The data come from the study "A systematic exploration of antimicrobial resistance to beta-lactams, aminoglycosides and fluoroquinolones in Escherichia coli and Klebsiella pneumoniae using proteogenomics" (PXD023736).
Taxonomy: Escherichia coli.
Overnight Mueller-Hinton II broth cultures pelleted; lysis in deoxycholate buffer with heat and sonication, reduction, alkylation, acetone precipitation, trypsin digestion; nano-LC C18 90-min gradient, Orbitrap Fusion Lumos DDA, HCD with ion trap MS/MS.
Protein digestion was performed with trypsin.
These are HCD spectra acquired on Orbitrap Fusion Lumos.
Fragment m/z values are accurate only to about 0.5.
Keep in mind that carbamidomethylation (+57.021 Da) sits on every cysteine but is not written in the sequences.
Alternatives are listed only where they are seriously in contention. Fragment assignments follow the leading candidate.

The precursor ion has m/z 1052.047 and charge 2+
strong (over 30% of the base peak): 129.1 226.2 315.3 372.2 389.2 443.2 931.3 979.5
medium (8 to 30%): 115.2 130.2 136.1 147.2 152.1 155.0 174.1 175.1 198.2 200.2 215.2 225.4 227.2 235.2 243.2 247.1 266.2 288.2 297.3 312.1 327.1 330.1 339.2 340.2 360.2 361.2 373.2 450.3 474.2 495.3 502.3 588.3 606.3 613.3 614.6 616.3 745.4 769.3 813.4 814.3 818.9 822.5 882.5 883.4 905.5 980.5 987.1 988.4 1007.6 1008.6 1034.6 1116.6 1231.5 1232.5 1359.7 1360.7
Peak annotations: 147.2 y1; 315.3 y3; 372.2 y4; 443.2 y5; 606.3 y6; 769.3 y7; 882.5 y8; 979.5 y9; 1116.6 y10; 1231.5 y11; 616.3 y11^2+; 1359.7 y12; 931.3 y16^2+; 243.2 b2; 340.2 b3; 129.1 y1-H2O; 200.2 y2-H2O; 297.3 y3-H2O; 588.3 y6-H2O; 450.3 b4-H2O; 613.3 b5-H2O; 215.2 a2; 312.1 a3; 136.1 imm Y; 373.2 y4 M+1; 883.4 y8 M+1; 980.5 y9 M+1; 1232.5 y11 M+1; 1360.7 y12 M+1
Top candidate: ELPQYIKDHPIYYAGPAK (99%)
Modifications: none; Molecular formula: C100H147N23O27; Cleavages seen: 13 of 17; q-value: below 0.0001; Order taken from the database: E1-L2, Q4-I6, P16-A17